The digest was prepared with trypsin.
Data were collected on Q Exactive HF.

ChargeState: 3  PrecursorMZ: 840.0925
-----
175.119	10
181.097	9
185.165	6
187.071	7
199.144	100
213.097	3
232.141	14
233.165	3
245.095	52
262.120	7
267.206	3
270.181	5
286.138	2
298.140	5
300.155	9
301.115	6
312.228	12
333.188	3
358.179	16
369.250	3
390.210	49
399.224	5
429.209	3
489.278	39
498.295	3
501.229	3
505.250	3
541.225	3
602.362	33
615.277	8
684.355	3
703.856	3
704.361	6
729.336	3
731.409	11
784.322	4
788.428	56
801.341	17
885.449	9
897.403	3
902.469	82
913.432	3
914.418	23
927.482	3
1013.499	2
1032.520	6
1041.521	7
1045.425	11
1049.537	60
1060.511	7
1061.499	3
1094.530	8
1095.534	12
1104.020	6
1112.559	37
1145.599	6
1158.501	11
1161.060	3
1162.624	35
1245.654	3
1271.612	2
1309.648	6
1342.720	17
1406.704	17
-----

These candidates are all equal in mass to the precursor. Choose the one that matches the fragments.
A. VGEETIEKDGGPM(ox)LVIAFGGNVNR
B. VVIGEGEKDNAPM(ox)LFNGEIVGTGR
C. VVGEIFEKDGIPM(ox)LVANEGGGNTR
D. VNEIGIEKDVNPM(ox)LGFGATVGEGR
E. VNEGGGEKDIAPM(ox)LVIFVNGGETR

B
The number of matched b and y ions is 2 for A, 23 for B, 4 for C, 3 for D and 1 for E.

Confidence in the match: 99%
What each peak is:
- 175.12: y1
- 232.14: y2
- 333.19: y3
- 390.21: y4
- 489.28: y5
- 602.36: y6
- 731.41: y7
- 788.43: y8
- 902.47: y9
- 1049.54: y10
- 1162.62: y11
- 1309.65: y12
- 1406.70: y13
- 703.86: y13++
- 1104.02: y21++
- 199.14: b2
- 312.23: b3
- 369.25: b4
- 498.30: b5
- 684.36: b7
- 927.48: b9
- 1041.52: b10
- 1112.56: b11
- 885.45: y9-NH3
- 1032.52: y10-NH3
- 1145.60: y11-NH3
- 1245.65: y12-CH4SO
- 1342.72: y13-CH4SO
- 1095.53: b11-NH3
- 187.07: int(GE)
- 245.10: int(PM(ox))
- 262.12: int(FN)
- 270.18: int(VIG)
- 300.16: int(IGE)
- 301.12: int(DNA)
- 358.18: int(PM(ox)L)
- 399.22: int(VIGE)
- 429.21: int(KDNA)
- 505.25: int(PM(ox)LF)